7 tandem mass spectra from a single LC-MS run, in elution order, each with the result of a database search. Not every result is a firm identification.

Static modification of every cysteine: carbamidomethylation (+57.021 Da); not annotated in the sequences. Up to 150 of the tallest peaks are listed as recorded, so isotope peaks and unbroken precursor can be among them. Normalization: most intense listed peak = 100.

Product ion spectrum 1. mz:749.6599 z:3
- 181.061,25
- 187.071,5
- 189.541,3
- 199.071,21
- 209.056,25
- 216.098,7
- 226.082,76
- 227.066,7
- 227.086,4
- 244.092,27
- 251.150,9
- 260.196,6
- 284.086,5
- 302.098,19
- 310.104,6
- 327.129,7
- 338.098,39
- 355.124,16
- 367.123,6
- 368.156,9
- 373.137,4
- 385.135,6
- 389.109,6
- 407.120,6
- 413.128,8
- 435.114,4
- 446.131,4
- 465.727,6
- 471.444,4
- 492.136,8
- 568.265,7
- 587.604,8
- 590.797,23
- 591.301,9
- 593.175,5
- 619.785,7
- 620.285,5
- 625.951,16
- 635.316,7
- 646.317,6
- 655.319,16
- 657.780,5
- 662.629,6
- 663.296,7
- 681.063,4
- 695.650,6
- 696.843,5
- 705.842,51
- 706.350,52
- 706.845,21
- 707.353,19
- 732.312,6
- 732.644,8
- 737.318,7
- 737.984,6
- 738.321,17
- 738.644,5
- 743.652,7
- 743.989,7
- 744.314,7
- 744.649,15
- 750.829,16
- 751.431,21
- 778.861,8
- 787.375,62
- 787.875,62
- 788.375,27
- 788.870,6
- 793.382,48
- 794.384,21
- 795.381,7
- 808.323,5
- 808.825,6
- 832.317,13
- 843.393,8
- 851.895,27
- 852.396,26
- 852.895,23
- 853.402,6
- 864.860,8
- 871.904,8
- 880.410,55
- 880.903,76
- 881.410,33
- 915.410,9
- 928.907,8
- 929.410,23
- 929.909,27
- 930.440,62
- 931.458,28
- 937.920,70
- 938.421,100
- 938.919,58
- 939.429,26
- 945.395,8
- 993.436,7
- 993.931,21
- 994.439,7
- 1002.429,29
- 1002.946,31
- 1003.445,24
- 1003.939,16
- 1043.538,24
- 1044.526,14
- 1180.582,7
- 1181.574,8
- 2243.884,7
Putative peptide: ENEN[Deamidated]GEYTEHLHSASCQIK
Match confidence: almost certain
Chemical formula: C92H139N27O37S
Mass error: +1.5 ppm
Matched intensity: 65%
Measured neutral mass: 2245.958 Da
Order not fixed by the main ion series: E1-N2, S15-Q17, I18-K19
Matched peaks:
internal GE: 187.071
a2: 216.098
b2-H2O: 226.082
b2-NH3: 227.066
b2-H2O M+1: 227.086
b2: 244.092
internal HL: 251.150
y2: 260.196
internal EN[Deamidated]G-H2O: 284.086
internal EN[Deamidated]G: 302.098
b3-H2O: 355.124
internal TEH: 368.156
b3: 373.137
y8²⁺: 465.727
y10²⁺: 590.797
y10²⁺ M+1: 591.301
y5: 635.316
y11-H2O²⁺: 646.317
y11²⁺: 655.319
y12-H2O²⁺: 696.843
y12²⁺: 705.842
y6: 706.350
y6 M+1: 707.353
parent-H2O³⁺: 743.652
parent-H2O³⁺ M+1: 743.989
y13-NH3²⁺: 778.861
y13²⁺: 787.375
y13²⁺ M+1: 787.875
y13²⁺ M+2: 788.375
y13²⁺ M+3: 788.870
y7: 793.382
y7 M+1: 794.384
y7 M+2: 795.381
y14-NH3²⁺: 843.393
y14²⁺: 851.895
y14²⁺ M+1: 852.396
y14²⁺ M+2: 852.895
y14²⁺ M+3: 853.402
y15-NH3²⁺: 871.904
y15²⁺: 880.410
y16-H2O²⁺: 928.907
y16-NH3²⁺: 929.410
y16-NH3²⁺ M+1: 929.909
y8: 930.440
y16²⁺: 937.920
y16²⁺ M+1: 938.421
y16²⁺ M+2: 938.919
y16²⁺ M+3: 939.429
y17-H2O²⁺: 993.436
y17-NH3²⁺: 993.931
y17-NH3²⁺ M+1: 994.439
y17²⁺: 1002.429
y9: 1043.538
y10: 1180.582

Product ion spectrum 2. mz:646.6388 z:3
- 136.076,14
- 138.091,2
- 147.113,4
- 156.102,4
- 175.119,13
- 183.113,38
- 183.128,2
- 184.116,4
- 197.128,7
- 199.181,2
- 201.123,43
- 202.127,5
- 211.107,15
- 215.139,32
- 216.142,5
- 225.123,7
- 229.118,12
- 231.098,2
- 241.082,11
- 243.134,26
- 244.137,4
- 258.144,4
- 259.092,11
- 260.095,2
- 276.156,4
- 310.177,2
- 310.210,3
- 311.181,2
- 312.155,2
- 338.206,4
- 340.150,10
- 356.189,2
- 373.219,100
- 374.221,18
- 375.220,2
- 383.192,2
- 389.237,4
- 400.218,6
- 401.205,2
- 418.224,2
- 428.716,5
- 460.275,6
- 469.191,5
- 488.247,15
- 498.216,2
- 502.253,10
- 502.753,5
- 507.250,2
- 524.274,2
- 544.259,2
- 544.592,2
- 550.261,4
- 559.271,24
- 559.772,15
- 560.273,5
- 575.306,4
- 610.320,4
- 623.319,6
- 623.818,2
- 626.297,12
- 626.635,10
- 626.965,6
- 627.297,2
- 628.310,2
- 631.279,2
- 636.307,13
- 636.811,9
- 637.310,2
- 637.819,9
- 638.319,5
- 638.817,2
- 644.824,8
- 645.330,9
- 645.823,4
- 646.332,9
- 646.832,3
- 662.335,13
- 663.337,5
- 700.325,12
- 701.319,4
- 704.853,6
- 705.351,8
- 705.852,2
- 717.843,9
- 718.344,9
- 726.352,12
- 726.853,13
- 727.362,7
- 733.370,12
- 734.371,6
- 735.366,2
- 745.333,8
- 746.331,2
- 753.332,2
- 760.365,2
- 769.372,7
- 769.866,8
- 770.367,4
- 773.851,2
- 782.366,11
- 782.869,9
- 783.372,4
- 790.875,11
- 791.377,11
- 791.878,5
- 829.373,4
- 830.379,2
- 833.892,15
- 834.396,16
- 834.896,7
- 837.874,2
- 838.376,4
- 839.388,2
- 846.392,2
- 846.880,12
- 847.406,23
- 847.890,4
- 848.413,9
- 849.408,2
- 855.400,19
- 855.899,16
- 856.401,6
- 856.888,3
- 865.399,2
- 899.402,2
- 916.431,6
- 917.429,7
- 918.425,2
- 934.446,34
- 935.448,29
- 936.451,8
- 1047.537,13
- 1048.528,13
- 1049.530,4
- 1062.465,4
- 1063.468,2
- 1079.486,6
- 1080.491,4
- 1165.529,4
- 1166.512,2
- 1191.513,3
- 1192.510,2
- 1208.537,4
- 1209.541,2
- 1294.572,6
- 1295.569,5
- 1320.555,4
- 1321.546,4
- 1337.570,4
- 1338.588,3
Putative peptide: EVEEYK[Carbamyl]NFRPDDPTR
Match confidence: almost certain
Chemical formula: C83H124N24O30
Mass error: +1.6 ppm
Matched intensity: 46%
Measured neutral mass: 1936.895 Da
Order not fixed by the main ion series: E1-V2, P10-D11, P13-T14
Matched peaks:
imm(Y): 136.076
y1: 175.119
a2: 201.123
a2 M+1: 202.127
b2-H2O: 211.107
b2: 229.118
internal EE-CO: 231.098
internal EE-H2O: 241.082
internal EE: 259.092
internal EE M+1: 260.095
b3-H2O: 340.150
y3-NH3: 356.189
y3: 373.219
y3 M+1: 374.221
y7²⁺: 428.716
b4-H2O: 469.191
y4: 488.247
y8²⁺: 502.253
y8²⁺ M+1: 502.753
y9-H2O²⁺: 550.261
y9²⁺: 559.271
y9²⁺ M+1: 559.772
y9²⁺ M+2: 560.273
y10-NH3²⁺: 636.307
y10-NH3²⁺ M+1: 636.811
y10-NH3²⁺ M+2: 637.310
y10²⁺: 644.824
y10²⁺ M+1: 645.330
y6: 700.325
y11-NH3²⁺: 717.843
y11-NH3²⁺ M+1: 718.344
y11²⁺: 726.352
y11²⁺ M+1: 726.853
y12-NH3²⁺: 782.366
y12-NH3²⁺ M+1: 782.869
y12-NH3²⁺ M+2: 783.372
y12²⁺: 790.875
y12²⁺ M+1: 791.377
y12²⁺ M+2: 791.878
y13-H2O²⁺: 846.392
y13-NH3²⁺: 846.880
y13²⁺: 855.400
y13²⁺ M+1: 855.899
y13²⁺ M+2: 856.401

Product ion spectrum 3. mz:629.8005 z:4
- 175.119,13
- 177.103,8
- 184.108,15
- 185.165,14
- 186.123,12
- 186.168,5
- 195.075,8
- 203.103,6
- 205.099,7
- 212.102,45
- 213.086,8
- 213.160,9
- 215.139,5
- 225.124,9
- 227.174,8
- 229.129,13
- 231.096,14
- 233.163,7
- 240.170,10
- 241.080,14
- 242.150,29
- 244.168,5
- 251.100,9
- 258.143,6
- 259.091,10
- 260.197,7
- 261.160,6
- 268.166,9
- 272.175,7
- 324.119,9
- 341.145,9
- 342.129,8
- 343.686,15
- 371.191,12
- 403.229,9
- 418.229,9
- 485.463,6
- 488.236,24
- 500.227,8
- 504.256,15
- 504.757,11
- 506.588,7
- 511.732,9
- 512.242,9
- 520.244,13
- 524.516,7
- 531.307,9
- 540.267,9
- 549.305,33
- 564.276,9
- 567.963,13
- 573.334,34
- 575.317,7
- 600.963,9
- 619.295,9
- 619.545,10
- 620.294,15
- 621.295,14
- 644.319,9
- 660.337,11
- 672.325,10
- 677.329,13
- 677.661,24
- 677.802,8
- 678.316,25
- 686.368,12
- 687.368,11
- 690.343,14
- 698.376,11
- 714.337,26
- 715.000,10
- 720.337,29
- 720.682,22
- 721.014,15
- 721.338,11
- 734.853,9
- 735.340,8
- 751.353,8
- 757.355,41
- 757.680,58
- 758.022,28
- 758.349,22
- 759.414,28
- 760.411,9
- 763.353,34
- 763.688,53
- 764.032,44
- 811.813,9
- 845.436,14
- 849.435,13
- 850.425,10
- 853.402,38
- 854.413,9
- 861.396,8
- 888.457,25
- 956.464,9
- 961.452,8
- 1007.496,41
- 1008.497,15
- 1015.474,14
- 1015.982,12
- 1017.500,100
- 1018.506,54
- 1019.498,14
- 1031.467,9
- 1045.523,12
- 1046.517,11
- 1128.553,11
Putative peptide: [Carbamyl]-GKEETEGFKIDTMGTYHGMTLK
Match confidence: highly likely
Chemical formula: C108H170N28O37S2
Mass error: +0.2 ppm
Matched intensity: 28%
Measured neutral mass: 2515.173 Da
Order not fixed by the main ion series: G1-K2, T5-I10, T12-M13, G14-T15, G18-T20, L21-K22
Matched peaks:
b2-NH3: 212.102
b2: 229.129
y2: 260.197
b3-NH3: 341.145
y6²⁺: 343.686
internal KEET: 488.236
y9²⁺: 504.256
y9²⁺ M+1: 504.757
y5: 549.305
y11²⁺: 620.294
y18³⁺: 677.329
y18³⁺ M+1: 677.661
y12²⁺: 677.802
y6: 686.368
y6 M+1: 687.368
y19³⁺: 720.337
y20³⁺: 763.353
y20³⁺ M+1: 763.688
y7: 849.435
y17-NH3²⁺: 956.464
y9: 1007.496
y9 M+1: 1008.497
y18²⁺: 1015.474
y18²⁺ M+1: 1015.982
b9-H2O: 1031.467

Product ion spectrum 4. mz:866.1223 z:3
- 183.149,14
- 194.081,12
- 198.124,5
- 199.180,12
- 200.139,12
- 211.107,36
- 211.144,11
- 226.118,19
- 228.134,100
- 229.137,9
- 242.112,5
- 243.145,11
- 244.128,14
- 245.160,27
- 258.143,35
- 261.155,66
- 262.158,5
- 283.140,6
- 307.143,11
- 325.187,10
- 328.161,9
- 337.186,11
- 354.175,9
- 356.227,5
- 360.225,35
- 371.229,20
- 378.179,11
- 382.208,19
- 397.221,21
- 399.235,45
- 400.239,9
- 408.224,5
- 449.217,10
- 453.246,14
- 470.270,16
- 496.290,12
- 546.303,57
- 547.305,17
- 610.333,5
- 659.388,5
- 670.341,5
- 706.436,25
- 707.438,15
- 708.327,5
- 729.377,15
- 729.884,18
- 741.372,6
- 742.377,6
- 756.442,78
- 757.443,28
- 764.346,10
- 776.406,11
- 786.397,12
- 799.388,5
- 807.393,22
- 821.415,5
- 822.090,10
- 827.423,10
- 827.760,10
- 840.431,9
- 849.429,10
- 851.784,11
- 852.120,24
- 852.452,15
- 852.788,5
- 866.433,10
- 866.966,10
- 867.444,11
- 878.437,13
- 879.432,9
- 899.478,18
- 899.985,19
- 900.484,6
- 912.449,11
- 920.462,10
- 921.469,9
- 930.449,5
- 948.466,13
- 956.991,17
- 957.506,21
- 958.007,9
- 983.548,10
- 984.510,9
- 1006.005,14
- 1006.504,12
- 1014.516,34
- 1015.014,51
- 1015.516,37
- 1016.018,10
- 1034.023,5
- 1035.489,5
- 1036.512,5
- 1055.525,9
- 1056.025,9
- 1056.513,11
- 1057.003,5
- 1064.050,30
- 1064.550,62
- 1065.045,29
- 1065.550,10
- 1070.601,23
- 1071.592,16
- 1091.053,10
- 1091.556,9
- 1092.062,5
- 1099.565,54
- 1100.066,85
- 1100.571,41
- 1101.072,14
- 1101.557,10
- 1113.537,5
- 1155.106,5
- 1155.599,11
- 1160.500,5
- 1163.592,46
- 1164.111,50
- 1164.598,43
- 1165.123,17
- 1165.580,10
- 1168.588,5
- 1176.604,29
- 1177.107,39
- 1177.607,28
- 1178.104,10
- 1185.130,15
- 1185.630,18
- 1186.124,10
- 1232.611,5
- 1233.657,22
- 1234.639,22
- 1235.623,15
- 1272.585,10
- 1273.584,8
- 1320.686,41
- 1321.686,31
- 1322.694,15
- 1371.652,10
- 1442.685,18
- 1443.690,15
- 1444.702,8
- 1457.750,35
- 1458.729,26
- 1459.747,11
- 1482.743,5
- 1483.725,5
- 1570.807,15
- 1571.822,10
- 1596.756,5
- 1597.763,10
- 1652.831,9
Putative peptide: VQK[Carbamyl]AVDDLNLHSYSNLPIWVNK
Match confidence: more likely than not
Could also be: [Carbamyl]-VQKAVDDLNLHSYSNLPIWVNK (less likely)
The fragments leave the site open.
Measured neutral mass: 2595.345 Da
Matched peaks (first sequence):
internal LP-CO: 183.149
a2: 200.139
b2-NH3: 211.107
internal LP: 211.144
b2: 228.134
b2 M+1: 229.137
y2-H2O: 243.145
y2-NH3: 244.128
y2: 261.155
y2 M+1: 262.158
internal NLP: 325.187
y3: 360.225
b3-NH3: 382.208
internal PIW: 397.221
b3: 399.235
b3 M+1: 400.239
b4-NH3: 453.246
b4: 470.270
internal PIWV: 496.290
y4: 546.303
y4 M+1: 547.305
internal PIWVN: 610.333
y5: 659.388
y12²⁺: 729.377
y12²⁺ M+1: 729.884
y6: 756.442
y6 M+1: 757.443
b7: 799.388
b14²⁺: 807.393
y15²⁺: 899.478
y15²⁺ M+1: 899.985
y15²⁺ M+2: 900.484
b16-NH3²⁺: 912.449
y16-NH3²⁺: 948.466
y16²⁺: 956.991
y8: 983.548
y17-NH3²⁺: 1006.005
y17-NH3²⁺ M+1: 1006.504
y17²⁺: 1014.516
y17²⁺ M+1: 1015.014
y17²⁺ M+2: 1015.516
y17²⁺ M+3: 1016.018
y18-NH3²⁺: 1055.525
y18-NH3²⁺ M+1: 1056.025
y18²⁺: 1064.050
y18²⁺ M+1: 1064.550
y18²⁺ M+2: 1065.045
y18²⁺ M+3: 1065.550
y9: 1070.601
y19-NH3²⁺: 1091.053
y19-NH3²⁺ M+1: 1091.556
y19-NH3²⁺ M+2: 1092.062
y19²⁺: 1099.565
y19²⁺ M+1: 1100.066
y19²⁺ M+2: 1100.571
y19²⁺ M+3: 1101.072
b20²⁺: 1168.588
y20-NH3²⁺: 1176.604
y20-NH3²⁺ M+1: 1177.107
y20-NH3²⁺ M+2: 1177.607
y20-NH3²⁺ M+3: 1178.104
y20²⁺: 1185.130
y20²⁺ M+1: 1185.630
y20²⁺ M+2: 1186.124
y10: 1233.657
y11: 1320.686
y11 M+1: 1321.686
y11 M+2: 1322.694
y12: 1457.750
y13: 1570.807
y13 M+1: 1571.822
b14-NH3: 1596.756

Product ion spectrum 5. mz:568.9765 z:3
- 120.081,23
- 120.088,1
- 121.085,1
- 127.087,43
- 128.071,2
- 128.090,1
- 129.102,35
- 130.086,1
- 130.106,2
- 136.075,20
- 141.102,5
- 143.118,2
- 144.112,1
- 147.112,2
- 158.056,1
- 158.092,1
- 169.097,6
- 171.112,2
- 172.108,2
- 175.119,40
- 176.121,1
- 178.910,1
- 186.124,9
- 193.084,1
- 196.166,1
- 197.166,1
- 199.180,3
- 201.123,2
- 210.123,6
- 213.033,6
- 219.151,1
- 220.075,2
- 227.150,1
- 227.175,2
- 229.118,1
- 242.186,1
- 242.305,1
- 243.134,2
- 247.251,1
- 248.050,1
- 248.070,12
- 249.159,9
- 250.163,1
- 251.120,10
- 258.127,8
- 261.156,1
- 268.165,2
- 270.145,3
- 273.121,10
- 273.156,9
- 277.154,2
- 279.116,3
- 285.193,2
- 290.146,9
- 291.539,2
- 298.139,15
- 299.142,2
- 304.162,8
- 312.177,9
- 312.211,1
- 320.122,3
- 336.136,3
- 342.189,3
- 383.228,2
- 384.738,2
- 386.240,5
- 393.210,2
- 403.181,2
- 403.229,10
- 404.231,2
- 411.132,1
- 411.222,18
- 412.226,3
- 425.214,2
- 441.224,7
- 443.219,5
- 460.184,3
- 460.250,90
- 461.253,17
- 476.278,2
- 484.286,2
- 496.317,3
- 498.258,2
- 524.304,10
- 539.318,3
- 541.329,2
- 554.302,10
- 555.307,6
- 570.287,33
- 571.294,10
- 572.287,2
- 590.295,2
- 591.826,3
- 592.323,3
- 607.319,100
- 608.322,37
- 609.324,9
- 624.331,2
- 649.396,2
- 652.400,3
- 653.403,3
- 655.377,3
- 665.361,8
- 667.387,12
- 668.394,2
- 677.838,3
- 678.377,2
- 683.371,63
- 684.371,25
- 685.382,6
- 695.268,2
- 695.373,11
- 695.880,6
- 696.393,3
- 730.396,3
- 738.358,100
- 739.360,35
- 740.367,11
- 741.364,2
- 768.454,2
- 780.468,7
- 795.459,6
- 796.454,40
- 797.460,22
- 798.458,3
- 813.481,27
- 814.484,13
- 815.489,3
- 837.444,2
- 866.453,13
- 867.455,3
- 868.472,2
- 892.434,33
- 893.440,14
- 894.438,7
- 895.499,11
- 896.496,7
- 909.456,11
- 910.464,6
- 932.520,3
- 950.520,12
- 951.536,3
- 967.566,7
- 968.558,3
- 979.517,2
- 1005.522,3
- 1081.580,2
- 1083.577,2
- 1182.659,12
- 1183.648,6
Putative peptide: SGKPAELLK[Carbamyl]MFGIDR
Match confidence: almost certain
Chemical formula: C75H125N21O22S
Mass error: +2.8 ppm
Matched intensity: 64%
Measured neutral mass: 1703.908 Da
Order not fixed by the main ion series: S1-K3, P4-L7
Matched peaks:
imm(F): 120.081
imm(F) M+1: 121.085
internal PA-CO: 141.102
internal GI-CO: 143.118
y1-NH3: 158.092
internal PA: 169.097
internal GI: 171.112
y1: 175.119
y1 M+1: 176.121
internal GK: 186.124
internal LL-CO: 199.180
internal ID-CO: 201.123
internal LL: 227.175
internal ID: 229.118
internal EL: 243.134
internal MF-CO: 251.120
y2-NH3: 273.121
b3: 273.156
internal MF: 279.116
internal LK[Carbamyl]: 285.193
y2: 290.146
internal PAE: 298.139
internal PAE M+1: 299.142
y5²⁺: 304.162
internal MFG: 336.136
b7²⁺: 342.189
y3: 403.229
y3 M+1: 404.231
internal PAEL: 411.222
internal PAEL M+1: 412.226
y4-NH3: 443.219
y4: 460.250
y4 M+1: 461.253
b9²⁺: 484.286
internal PAELL: 524.304
y5-NH3: 590.295
y5: 607.319
y5 M+1: 608.322
y5 M+2: 609.324
y10-NH3²⁺: 624.331
a7: 655.377
b7-H2O: 665.361
b7: 683.371
b7 M+1: 684.371
y6: 738.358
y6 M+1: 739.360
y6 M+2: 740.367
y6 M+3: 741.364
b8: 796.454
b8 M+1: 797.460
b8 M+2: 798.458
y7-NH3: 892.434
y7-NH3 M+1: 893.440
y7-NH3 M+2: 894.438
y7: 909.456
y7 M+1: 910.464
b9-NH3: 950.520
y8-NH3: 1005.522

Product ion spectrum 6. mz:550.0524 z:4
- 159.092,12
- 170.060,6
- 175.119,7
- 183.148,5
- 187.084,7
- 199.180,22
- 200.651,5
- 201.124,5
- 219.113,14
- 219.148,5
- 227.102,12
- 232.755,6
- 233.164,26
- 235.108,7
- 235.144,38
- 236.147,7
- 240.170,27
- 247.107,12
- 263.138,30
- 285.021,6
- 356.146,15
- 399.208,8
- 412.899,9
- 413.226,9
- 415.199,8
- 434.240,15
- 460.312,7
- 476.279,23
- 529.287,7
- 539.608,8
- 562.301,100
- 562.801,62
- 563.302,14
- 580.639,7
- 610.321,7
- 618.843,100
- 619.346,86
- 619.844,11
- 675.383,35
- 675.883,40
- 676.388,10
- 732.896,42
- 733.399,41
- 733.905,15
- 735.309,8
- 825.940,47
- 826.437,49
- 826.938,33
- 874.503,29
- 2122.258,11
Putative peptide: [Carbamyl]-YVKIWDILGDRPSLVHSR
Match confidence: almost certain
Chemical formula: C100H157N29O27
Mass error: +0.1 ppm
Matched intensity: 70%
Measured neutral mass: 2196.180 Da
Order not fixed by the main ion series: Y1-K3, G9-D10, R11-V15, H16-S17
Matched peaks:
imm(W): 159.092
y1: 175.119
internal SL: 201.124
y3: 399.208
y11³⁺: 412.899
internal IWD: 415.199
b3: 434.240
y8²⁺: 476.279
b8-NH3²⁺: 529.287
y10²⁺: 562.301
y10²⁺ M+1: 562.801
y10²⁺ M+2: 563.302
y11²⁺: 618.843
y11²⁺ M+1: 619.346
y11²⁺ M+2: 619.844
y12²⁺: 675.383
y12²⁺ M+1: 675.883
y12²⁺ M+2: 676.388
y13²⁺: 732.896
y13²⁺ M+1: 733.399
y13²⁺ M+2: 733.905
y14²⁺: 825.940
y14²⁺ M+1: 826.437
y14²⁺ M+2: 826.938

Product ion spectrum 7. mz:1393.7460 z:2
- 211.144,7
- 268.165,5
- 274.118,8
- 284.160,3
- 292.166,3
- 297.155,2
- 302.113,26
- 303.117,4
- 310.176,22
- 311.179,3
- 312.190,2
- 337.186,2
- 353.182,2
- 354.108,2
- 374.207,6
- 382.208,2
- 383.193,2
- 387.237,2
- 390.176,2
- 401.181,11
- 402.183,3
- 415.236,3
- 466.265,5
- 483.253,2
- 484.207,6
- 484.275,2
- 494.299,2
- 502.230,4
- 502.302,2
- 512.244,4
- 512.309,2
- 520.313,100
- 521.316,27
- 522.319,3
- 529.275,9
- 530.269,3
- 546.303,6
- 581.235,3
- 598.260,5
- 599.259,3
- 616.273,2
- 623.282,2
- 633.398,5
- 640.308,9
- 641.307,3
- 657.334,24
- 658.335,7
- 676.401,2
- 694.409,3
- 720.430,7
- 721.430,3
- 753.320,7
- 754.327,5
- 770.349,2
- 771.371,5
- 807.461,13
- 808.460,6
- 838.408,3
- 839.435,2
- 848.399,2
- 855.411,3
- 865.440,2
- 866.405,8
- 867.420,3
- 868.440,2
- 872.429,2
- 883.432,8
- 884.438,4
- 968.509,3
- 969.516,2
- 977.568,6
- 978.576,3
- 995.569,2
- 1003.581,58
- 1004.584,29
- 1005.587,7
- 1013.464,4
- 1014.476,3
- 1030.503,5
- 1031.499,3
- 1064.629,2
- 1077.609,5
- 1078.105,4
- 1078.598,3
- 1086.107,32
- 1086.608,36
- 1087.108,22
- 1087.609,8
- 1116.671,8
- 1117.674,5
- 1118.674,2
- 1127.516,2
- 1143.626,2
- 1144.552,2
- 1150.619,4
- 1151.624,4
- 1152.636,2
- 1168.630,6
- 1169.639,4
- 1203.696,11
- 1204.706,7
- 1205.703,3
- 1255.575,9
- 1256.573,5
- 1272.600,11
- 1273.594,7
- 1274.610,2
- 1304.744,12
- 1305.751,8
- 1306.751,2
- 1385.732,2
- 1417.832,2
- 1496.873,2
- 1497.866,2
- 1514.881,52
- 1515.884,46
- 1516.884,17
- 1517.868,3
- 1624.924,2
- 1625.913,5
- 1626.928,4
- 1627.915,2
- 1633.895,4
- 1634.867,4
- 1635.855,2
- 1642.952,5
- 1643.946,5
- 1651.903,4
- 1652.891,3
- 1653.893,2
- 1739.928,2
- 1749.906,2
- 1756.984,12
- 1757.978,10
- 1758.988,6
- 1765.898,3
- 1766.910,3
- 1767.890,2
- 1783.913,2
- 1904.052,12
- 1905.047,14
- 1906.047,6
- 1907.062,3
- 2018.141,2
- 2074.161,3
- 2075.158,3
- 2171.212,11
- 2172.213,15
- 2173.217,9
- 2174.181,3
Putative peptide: DWVTNPGLFNQPLTSLPVSSIPIYK
Match confidence: almost certain
Chemical formula: C131H200N30O37
Mass error: +3.0 ppm
Matched intensity: 83%
Measured neutral mass: 2785.477 Da
Order not fixed by the main ion series: D1-W2, P17-V18, P22-I23, Y24-K25
Matched peaks:
internal PL: 211.144
internal PGL: 268.165
a2: 274.118
internal PVS: 284.160
y2-H2O: 292.166
b2: 302.113
b2 M+1: 303.117
y2: 310.176
y2 M+1: 311.179
internal PLT: 312.190
internal PIY: 374.207
internal NPGL: 382.208
internal FNQ: 390.176
b3: 401.181
b3 M+1: 402.183
internal PGLF: 415.236
internal PVSSI: 484.275
b4: 502.230
y4-H2O: 502.302
internal PLTSL: 512.309
y4: 520.313
y4 M+1: 521.316
y4 M+2: 522.319
internal PGLFN: 529.275
b5-H2O: 598.260
b5-H2O M+1: 599.259
b5: 616.273
y5: 633.398
internal PGLFNQ: 657.334
internal PGLFNQ M+1: 658.335
y6: 720.430
y6 M+1: 721.430
b7-NH3: 753.320
b7-NH3 M+1: 754.327
b7: 770.349
y7: 807.461
y7 M+1: 808.460
b8-NH3: 866.405
b8: 883.432
b8 M+1: 884.438
y9: 1003.581
y9 M+1: 1004.584
y9 M+2: 1005.587
b9-NH3: 1013.464
b9: 1030.503
b9 M+1: 1031.499
y20²⁺: 1086.107
y20²⁺ M+1: 1086.608
y20²⁺ M+2: 1087.108
y20²⁺ M+3: 1087.609
y10: 1116.671
y10 M+1: 1117.674
y10 M+2: 1118.674
b10-NH3: 1127.516
b10: 1144.552
y11: 1203.696
y11 M+1: 1204.706
y11 M+2: 1205.703
b11-NH3: 1255.575
b11-NH3 M+1: 1256.573
b11: 1272.600
b11 M+1: 1273.594
y12: 1304.744
y12 M+1: 1305.751
y12 M+2: 1306.751
y13: 1417.832
y14-H2O: 1496.873
y14-H2O M+1: 1497.866
y14: 1514.881
y14 M+1: 1515.884
y14 M+2: 1516.884
y15-H2O: 1624.924
y15-NH3: 1625.913
y15-NH3 M+1: 1626.928
y15: 1642.952
y15 M+1: 1643.946
y16: 1756.984
y16 M+1: 1757.978
y16 M+2: 1758.988
b16-H2O: 1765.898
b16-H2O M+1: 1766.910
b16: 1783.913
y17: 1904.052
y17 M+1: 1905.047
y17 M+2: 1906.047
y17 M+3: 1907.062
y19: 2074.161
y19 M+1: 2075.158
y20: 2171.212
y20 M+1: 2172.213
y20 M+2: 2173.217

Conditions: This sample is of Homo sapiens origin. Experimental condition: strain: LoVo. The proteins were cleaved with trypsin. These are HCD spectra.